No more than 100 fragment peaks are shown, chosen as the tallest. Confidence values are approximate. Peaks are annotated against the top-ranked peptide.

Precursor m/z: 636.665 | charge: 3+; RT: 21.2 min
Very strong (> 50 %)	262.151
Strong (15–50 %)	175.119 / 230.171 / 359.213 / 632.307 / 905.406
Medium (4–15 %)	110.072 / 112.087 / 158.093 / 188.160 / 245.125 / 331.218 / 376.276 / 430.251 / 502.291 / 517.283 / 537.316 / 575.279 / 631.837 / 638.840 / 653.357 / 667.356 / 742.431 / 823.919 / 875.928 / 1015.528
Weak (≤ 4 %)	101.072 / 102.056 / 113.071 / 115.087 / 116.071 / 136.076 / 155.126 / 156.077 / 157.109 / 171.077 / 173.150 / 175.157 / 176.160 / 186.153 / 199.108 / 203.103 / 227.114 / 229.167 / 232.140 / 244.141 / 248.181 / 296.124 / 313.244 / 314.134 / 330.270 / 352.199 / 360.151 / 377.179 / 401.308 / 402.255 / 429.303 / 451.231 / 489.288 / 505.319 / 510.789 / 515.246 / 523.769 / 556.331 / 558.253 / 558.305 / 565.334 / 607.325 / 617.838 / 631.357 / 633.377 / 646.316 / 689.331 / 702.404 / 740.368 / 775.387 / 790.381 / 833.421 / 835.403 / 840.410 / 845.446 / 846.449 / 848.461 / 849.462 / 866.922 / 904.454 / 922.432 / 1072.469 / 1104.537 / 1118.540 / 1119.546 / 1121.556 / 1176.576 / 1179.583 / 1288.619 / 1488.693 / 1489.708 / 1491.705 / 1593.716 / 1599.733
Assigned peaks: [(262.15, "y2"), (230.17, "whole tag"), (175.12, "y1"), (632.31, "b4"), (905.41, "b7"), (359.21, "b1"), (158.09, "y1-NH3"), (631.84, "b8++"), (331.22, "a1"), (823.92, "b12++"), (245.13, "y2-NH3"), (502.29, "y7++"), (575.28, "y5"), (112.09, "immonium R-NH3"), (430.25, "b2"), (638.84, "y10++"), (667.36, "b9++"), (517.28, "b3"), (689.33, "b5"), (429.30, "internal K(+229.16)A"), (244.14, "y2-H2O"), (646.32, "y6"), (402.26, "a2"), (558.25, "y5-NH3"), (314.13, "internal PTD"), (489.29, "a3"), (775.39, "y13++"), (377.18, "y3"), (102.06, "immonium E"), (199.11, "internal PT"), (790.38, "b6"), (401.31, "internal K(+229.16)A-CO"), (157.11, "y1-H2O"), (360.15, "y3-NH3"), (296.12, "internal PTD-H2O")]
Peptide matches:
1. (+229.16)-EASDGTDK(+229.16)APTDSR - very strong
Modified residues: a TMT 6/10/11-plex tag on the N-terminus and a TMT 6/10/11-plex tag on K8; Matched intensity: 68%; Bonds covered: 12 of 13; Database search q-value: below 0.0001; Taxon: Mus musculus; Neutral mass: 1906.973 Da; Residues whose order the peaks leave open: P10-T11

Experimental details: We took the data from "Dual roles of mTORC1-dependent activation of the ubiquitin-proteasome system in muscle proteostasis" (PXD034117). The sample originates from Mus musculus. Sample conditions: material: skeletal muscle. Proteins were digested with trypsin. The data come from Q Exactive HF.